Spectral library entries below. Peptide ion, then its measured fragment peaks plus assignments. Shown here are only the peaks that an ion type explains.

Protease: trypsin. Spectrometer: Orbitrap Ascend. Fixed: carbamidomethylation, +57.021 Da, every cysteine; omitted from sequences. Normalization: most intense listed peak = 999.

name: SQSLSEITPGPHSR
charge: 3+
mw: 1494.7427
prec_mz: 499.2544
mz: [175.120, 199.072, 216.097, 325.672, 540.777, 553.285, 640.831, 650.337, 751.382, 864.470, 1080.542]
i: [175, 115, 411, 331, 100, 132, 243, 999, 450, 144, 192]
annotation: ["y1", "b2-NH3", "b2", "y6²⁺", "y10²⁺", "y5", "y12²⁺", "y6", "y7", "y8", "y10"]
Chance of being right: 99%

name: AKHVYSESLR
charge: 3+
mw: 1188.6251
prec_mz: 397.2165
mz: [86.096, 110.071, 136.076, 175.119, 288.203, 319.188, 337.198, 375.235, 391.212, 436.266, 495.753, 504.278, 573.299, 591.310, 754.373]
i: [219, 324, 730, 425, 138, 162, 155, 666, 148, 219, 128, 388, 168, 999, 260]
annotation: ["imm(L/I)", "imm(H)", "imm(Y)", "y1", "y2", "b3-H2O", "b3", "y3", "precursor-H2O³⁺", "b4", "y8²⁺", "y4", "y5-H2O", "y5", "y6"]
Chance of being right: 99%

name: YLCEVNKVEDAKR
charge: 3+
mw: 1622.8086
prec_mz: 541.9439
mz: [136.076, 175.119, 249.160, 277.154, 529.802, 594.325, 618.321, 665.828, 674.338, 717.389, 730.880]
i: [414, 99, 393, 114, 74, 93, 151, 87, 999, 107, 218]
annotation: ["imm(Y)", "y1", "a2", "b2", "y9²⁺", "y10²⁺", "y5", "y11-NH3²⁺", "y11²⁺", "y6", "y12²⁺"]
Chance of being right: 99%

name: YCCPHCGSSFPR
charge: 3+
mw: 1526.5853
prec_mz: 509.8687
mz: [110.071, 136.076, 175.119, 235.118, 272.172, 324.102, 474.211, 522.737, 594.244, 602.753, 650.325, 674.257, 682.768, 810.356, 947.411, 1044.467]
i: [105, 999, 79, 78, 62, 112, 427, 295, 71, 236, 222, 98, 403, 313, 92, 187]
annotation: ["imm(H)", "imm(Y)", "y1", "internal PH", "y2", "b2", "y8²⁺", "y9²⁺", "y10-NH3²⁺", "y10²⁺", "y6", "y11-NH3²⁺", "y11²⁺", "y7", "y8", "y9"]
Chance of being right: 99%

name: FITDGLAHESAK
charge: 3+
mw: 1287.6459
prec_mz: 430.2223
mz: [120.081, 129.102, 130.086, 147.113, 233.165, 274.103, 406.716, 464.229, 505.750, 514.754, 571.287, 642.319, 812.427, 927.452]
i: [999, 294, 203, 320, 719, 175, 217, 151, 147, 553, 277, 332, 296, 152]
annotation: ["imm(F)", "y1-H2O", "y1-NH3", "y1", "a2", "internal TDG", "y8²⁺", "y9²⁺", "y10-H2O²⁺", "y10²⁺", "y5", "y6", "y8", "y9"]
Chance of being right: 99%